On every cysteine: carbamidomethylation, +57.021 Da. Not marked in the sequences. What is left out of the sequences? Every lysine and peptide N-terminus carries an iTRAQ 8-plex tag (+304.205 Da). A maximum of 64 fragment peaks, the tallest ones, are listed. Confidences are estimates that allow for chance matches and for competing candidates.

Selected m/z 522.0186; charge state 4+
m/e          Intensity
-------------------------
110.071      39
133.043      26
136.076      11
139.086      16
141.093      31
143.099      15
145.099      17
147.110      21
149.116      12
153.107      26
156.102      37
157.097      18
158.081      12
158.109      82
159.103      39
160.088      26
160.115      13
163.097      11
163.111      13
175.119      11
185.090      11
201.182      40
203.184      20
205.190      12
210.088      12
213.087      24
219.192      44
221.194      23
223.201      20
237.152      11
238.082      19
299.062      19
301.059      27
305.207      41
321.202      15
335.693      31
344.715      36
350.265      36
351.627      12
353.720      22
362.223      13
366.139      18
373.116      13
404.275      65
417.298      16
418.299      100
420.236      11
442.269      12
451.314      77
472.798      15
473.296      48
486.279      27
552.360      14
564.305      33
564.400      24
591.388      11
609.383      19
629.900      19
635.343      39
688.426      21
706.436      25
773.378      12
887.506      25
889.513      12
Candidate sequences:
- VCAPDCTGVDPGTK	99%
Modified residues: only the fixed ones; Calculated monoisotopic mass: 2084.0492 Da; Error: -1.9 ppm; Bond coverage: 7 of 13; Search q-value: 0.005; Protein: Obstructor F2 (A0A6S4IPB2); Organism: Penaeus vannamei; Precursor neutral mass: 2084.045 Da; Cleavage: one end was not made by the enzyme; Order not shown by the fragments: P4-D10
Fragment matches: y(1) = 451.314; y(2) = 552.360; y(3) = 609.383; y(4) = 706.436; y(4) 2+ = 353.720; b(1) = 404.275; b(2) = 564.305; b(3) = 635.343; y(4)-H2O = 688.426; y(4)-H2O 2+ = 344.715; internal-PDC = 373.116; immonium C(cam) = 133.043; whole tag = 305.207

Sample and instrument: The sample is from Penaeus vannamei. Experimental condition: material: hepatopancreas; treatment: white spot syndrome virus infection; time: 12 h post infection. Peptides were produced with trypsin as the protease. The spectra were recorded on Q Exactive HF.